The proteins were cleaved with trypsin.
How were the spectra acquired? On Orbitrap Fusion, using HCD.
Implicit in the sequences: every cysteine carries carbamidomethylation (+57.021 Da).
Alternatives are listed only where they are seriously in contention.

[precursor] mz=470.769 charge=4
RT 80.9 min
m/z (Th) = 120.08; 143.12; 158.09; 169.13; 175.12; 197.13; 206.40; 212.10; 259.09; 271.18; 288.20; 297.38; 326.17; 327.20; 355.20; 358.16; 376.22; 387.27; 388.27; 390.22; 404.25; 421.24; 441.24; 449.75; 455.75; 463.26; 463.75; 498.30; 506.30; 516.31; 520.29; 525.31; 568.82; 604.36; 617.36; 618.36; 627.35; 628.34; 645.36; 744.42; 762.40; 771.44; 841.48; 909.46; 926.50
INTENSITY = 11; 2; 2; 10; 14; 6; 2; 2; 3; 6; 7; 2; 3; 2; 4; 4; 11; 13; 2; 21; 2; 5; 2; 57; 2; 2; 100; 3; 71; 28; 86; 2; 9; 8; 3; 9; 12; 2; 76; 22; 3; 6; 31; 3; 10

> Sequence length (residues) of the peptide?
The peptide is 17 residues long.

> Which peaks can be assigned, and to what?
175.12 y1 +R, 288.20 y2 +L, 387.27 y3 +V, 516.31 y4 +E, 645.36 y5 +E, 744.42 y6 +V, 841.48 y7 +P, 421.24 y7++, 390.22 b8++, 926.50 b9 +F, 463.75 b9++, 520.29 b10++ +I, 568.82 b11++ +P, 618.36 b12++ +V, 158.09 y1-NH3, 271.18 y2-NH3, 498.30 y4-H2O, 627.35 y5-H2O, 506.30 b5-H2O, 762.40 b8-NH3, 169.13 internal PV-CO, 197.13 internal PV, 259.09 internal EE, 326.17 internal PVE, 358.16 internal VEE, 120.08 immonium F

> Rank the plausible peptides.
RGPRGPSAFIPVEEVLR
Confidence: confident
Probably mixed in: VAPSAVLGPNVSIGK, 3+, precursor 470.28. Ions: 355.20 b4, 525.31 b6, 617.36 y6, 771.44 y8